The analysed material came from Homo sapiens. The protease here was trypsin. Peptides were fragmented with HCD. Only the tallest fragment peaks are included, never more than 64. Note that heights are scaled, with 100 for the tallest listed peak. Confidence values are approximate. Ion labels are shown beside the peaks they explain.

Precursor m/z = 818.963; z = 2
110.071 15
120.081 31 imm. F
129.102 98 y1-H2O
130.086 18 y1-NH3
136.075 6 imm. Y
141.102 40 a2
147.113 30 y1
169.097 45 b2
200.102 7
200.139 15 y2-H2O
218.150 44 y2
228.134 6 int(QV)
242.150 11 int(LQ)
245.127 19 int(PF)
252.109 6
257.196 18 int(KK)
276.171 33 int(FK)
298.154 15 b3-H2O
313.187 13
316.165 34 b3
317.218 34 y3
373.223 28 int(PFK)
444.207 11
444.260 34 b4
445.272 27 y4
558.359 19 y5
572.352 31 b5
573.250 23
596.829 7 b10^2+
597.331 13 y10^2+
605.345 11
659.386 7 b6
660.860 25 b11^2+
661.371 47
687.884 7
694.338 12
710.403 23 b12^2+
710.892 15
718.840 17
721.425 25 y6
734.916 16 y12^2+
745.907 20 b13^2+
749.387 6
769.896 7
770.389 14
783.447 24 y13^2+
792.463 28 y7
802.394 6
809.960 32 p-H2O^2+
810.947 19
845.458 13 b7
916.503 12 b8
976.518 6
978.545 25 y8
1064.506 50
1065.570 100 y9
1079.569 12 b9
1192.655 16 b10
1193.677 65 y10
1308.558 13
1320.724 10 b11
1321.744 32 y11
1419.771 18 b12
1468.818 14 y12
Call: APFKKSWAYLQVAK (prob. 0.99)
Mods: none
Formula: C80H121N19O18
Calculated mass: 1635.9137 Da
Explained intensity: 79%
Bond coverage: 13 of 13
Protein match: Tumor necrosis factor ligand superfamily member 8 (TNFSF8, P32971)
Location: 93-106
Organism: Homo sapiens
Measured neutral mass: 1635.911 Da
Order not shown by the fragments: none